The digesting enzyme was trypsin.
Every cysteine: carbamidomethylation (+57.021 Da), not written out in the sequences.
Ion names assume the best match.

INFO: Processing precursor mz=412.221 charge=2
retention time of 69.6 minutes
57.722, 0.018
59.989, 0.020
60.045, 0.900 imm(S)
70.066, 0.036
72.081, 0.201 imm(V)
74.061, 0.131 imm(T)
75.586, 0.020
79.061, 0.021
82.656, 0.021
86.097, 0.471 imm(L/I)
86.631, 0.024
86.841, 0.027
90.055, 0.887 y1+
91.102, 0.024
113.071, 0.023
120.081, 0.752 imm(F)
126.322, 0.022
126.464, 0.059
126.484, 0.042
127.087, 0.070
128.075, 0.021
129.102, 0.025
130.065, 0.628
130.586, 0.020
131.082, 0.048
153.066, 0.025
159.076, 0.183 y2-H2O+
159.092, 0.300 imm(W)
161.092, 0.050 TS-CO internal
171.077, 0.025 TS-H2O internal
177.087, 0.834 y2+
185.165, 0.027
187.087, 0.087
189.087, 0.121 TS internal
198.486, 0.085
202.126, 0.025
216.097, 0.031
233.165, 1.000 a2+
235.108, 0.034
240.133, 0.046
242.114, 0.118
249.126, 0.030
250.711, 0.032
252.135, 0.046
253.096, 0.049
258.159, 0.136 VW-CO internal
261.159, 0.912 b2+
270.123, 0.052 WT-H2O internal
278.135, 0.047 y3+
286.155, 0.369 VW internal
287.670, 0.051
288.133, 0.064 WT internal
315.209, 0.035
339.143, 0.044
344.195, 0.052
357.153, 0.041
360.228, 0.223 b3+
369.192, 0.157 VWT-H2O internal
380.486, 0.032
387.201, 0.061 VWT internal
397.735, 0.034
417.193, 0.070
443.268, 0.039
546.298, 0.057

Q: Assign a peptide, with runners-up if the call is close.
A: FIVWTSA
ID confidence: probable